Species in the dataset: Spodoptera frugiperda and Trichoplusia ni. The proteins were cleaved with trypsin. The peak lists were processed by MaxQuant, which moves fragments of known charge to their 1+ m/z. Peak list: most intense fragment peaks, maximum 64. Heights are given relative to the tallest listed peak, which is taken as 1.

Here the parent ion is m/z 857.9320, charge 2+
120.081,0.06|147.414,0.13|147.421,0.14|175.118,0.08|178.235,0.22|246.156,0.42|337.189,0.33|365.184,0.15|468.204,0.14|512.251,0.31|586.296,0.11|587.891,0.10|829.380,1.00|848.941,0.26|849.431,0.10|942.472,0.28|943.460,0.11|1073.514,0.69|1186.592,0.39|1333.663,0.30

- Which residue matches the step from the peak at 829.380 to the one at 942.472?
  The match is leucine or isoleucine (L/I): gap 113.092, residue mass 113.084.

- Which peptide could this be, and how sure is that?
  QGPVFLMIGGEGPADAR - firm, 99%

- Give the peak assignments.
  m/z 120.081: imm(F)
m/z 175.118: y1
m/z 246.156: y2
m/z 365.184: b4-NH3
m/z 512.251: b5-NH3
m/z 586.296: y6
m/z 829.380: y9
m/z 848.941: precursor-H2O^2+
m/z 849.431: precursor-NH3^2+
m/z 942.472: y10
m/z 1073.514: y11
m/z 1186.592: b12
m/z 1333.663: y13

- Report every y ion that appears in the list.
  y1, y2, y6, y9, y10, y11 and y13.

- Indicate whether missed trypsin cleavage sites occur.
  Count: 0.